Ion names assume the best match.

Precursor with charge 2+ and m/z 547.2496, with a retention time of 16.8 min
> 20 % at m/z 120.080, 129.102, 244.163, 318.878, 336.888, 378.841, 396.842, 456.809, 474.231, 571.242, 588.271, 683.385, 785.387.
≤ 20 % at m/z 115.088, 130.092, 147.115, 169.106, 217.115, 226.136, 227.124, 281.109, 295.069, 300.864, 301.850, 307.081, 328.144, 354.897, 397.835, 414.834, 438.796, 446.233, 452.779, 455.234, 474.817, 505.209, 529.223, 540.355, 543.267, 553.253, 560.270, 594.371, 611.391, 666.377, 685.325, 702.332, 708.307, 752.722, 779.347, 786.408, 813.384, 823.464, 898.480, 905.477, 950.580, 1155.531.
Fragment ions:
m/z 281.109: y(2)
m/z 474.231: b(4)
m/z 588.271: b(5)
m/z 685.325: b(6)
m/z 813.384: b(7)
m/z 571.242: b(5)-17
m/z 446.233: a(4)
m/z 785.387: a(7)
m/z 120.080: immonium F
Top hit: SRTENPQFD
How sure: high
Chemical formula: C45H68N14O18
Precursor mass error: +1.0 ppm
Share of listed intensity explained: 28%
Cleavages seen: 4 of 8
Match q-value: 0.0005
Protein: Uncharacterized protein (Cgl2425, Q8NMY8)
Observed mass: 1092.485 Da

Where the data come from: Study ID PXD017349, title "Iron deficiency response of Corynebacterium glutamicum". Species sampled: Corynebacterium glutamicum ATCC 13032. Digestion protease: trypsin. Spectrometer: TripleTOF 6600.